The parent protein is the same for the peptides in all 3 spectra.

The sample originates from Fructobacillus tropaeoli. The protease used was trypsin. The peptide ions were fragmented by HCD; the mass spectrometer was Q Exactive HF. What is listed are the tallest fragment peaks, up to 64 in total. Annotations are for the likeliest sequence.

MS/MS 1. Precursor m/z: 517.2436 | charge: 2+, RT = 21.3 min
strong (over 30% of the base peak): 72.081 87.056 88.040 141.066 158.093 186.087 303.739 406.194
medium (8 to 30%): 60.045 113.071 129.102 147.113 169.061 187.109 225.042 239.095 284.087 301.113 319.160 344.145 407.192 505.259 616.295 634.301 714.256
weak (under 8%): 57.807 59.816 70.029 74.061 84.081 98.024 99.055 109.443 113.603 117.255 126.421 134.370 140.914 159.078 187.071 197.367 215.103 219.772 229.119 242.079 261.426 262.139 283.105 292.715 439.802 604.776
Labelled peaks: 147.113 -> y1; 262.139 -> y2; 319.160 -> y3; 406.194 -> y4; 505.259 -> y5; 634.301 -> y6; 186.087 -> b2; 301.113 -> b3; 129.102 -> y1-H2O; 616.295 -> y6-H2O; 169.061 -> b2-NH3; 283.105 -> b3-H2O; 284.087 -> b3-NH3; 87.056 -> a1; 158.093 -> a2; 159.078 -> int. AD-CO; 187.071 -> int. AD; 187.109 -> int. VS; 215.103 -> int. DV; 229.119 -> int. VE; 344.145 -> int. DVE; 60.045 -> immonium S; 72.081 -> immonium V; 84.081 -> immonium K-NH3; 88.040 -> immonium D
Best match: NADVEVSGDK (near certain)

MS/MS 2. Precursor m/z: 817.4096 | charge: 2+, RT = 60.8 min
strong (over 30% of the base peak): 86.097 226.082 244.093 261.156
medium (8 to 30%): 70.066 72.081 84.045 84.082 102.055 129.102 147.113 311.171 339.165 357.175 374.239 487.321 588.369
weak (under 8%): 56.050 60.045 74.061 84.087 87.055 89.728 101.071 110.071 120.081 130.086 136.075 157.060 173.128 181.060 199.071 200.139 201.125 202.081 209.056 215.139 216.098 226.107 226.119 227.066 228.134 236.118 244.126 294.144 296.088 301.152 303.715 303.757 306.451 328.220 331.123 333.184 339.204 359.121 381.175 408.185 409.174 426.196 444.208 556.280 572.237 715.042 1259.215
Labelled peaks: 147.113 -> y1; 261.156 -> y2; 374.239 -> y3; 487.321 -> y4; 588.369 -> y5; 244.093 -> b2; 357.175 -> b3; 444.208 -> b4; 129.102 -> y1-H2O; 130.086 -> y1-NH3; 244.126 -> y2-NH3; 226.082 -> b2-H2O; 227.066 -> b2-NH3; 339.165 -> b3-H2O; 426.196 -> b4-H2O; 102.055 -> a1; 216.098 -> a2; 173.128 -> int. LS-CO; 200.139 -> int. NL-CO; 201.125 -> int. LS; 202.081 -> int. SN; 215.139 -> int. LT; 228.134 -> int. NL; 328.220 -> int. LTI; 331.123 -> int. SNE; 359.121 -> int. NED; 60.045 -> immonium S; 74.061 -> immonium T; 84.045 -> immonium E-H2O; 84.082 -> immonium K-NH3; 86.097 -> immonium L/I; 87.055 -> immonium N
Best match: ENLSNEDMLTILNK (near certain)

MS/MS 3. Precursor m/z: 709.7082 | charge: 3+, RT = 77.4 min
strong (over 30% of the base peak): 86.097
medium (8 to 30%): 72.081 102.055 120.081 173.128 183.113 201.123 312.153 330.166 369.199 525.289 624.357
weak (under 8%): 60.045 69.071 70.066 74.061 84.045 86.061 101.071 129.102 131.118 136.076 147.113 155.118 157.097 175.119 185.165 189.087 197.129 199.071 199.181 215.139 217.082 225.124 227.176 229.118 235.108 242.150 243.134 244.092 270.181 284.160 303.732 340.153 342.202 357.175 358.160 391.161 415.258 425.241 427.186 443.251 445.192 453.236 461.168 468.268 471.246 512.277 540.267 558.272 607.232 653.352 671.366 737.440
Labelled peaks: 175.119 -> y1; 369.199 -> y3; 468.268 -> y4; 525.289 -> y5; 624.357 -> y6; 737.440 -> y7; 201.123 -> b2; 330.166 -> b3; 443.251 -> b4; 558.272 -> b5; 671.366 -> b6; 183.113 -> b2-H2O; 312.153 -> b3-H2O; 425.241 -> b4-H2O; 540.267 -> b5-H2O; 653.352 -> b6-H2O; 173.128 -> a2; 415.258 -> a4; 129.102 -> int. VG-CO; 157.097 -> int. VG; 189.087 -> int. SE-CO; 199.071 -> int. SE-H2O; 199.181 -> int. II-CO; 215.139 -> int. EL-CO; 217.082 -> int. SE; 225.124 -> int. EL-H2O; 227.176 -> int. II; 229.118 -> int. LD; 235.108 -> int. FS; 242.150 -> int. IQ; 243.134 -> int. EL; 244.092 -> int. QD; 270.181 -> int. IVG; 340.153 -> int. ELD-H2O; 342.202 -> int. LDI; 357.175 -> int. IQD; 358.160 -> int. ELD; 391.161 -> int. QDF; 445.192 -> int. SELD; 471.246 -> int. ELDI; 60.045 -> immonium S; 72.081 -> immonium V; 84.045 -> immonium E-H2O; 86.097 -> immonium L/I; 101.071 -> immonium Q; 102.055 -> immonium E; 120.081 -> immonium F
Best match: LSELDIIQDFSEIVGVGHR (near certain)

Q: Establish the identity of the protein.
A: Acetate kinase (ackA, A0A3F3GYV1).

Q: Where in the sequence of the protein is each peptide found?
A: NADVEVSGDK (55-64), LSELDIIQDFSEIVGVGHR (87-105), ENLSNEDMLTILNK (271-284).

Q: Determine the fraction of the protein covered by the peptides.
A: They account for 43 of the protein's 410 residues (10%).